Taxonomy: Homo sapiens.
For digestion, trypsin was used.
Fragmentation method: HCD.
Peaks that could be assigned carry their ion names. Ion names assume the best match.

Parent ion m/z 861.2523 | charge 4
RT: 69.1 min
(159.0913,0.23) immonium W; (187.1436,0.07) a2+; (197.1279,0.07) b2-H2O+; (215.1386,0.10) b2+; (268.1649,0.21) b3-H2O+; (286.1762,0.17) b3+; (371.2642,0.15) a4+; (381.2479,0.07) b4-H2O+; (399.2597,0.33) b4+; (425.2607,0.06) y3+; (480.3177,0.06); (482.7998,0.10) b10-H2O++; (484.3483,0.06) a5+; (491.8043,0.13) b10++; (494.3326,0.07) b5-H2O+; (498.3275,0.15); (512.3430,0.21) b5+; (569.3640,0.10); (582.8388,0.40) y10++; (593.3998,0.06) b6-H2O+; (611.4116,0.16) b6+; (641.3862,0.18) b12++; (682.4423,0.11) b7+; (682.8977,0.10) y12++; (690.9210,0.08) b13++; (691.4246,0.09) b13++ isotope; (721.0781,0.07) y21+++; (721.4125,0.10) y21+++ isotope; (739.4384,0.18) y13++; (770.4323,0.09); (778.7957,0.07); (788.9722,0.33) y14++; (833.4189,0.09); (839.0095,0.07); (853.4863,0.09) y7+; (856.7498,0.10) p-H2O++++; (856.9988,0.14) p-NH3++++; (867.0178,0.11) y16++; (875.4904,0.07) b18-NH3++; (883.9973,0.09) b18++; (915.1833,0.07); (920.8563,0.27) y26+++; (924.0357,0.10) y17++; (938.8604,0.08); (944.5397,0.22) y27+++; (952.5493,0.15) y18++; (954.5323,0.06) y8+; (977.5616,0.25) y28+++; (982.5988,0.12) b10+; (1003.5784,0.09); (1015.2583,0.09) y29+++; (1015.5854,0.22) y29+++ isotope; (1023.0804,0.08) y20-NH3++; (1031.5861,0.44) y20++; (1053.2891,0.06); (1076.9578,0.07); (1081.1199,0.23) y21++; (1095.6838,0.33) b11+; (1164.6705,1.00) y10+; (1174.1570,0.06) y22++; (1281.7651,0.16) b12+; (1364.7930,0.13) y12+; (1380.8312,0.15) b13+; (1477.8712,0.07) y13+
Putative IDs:
1) ITALLVAGSRLWVGTGNGVVISIPLTETVVLHR, probability 99%
PTMs: none
Calculated monoisotopic mass: 3440.9871 Da
Mass error: -2.0 ppm
Matched intensity: 90%
Taxon: Homo sapiens
Observed mass: 3440.980 Da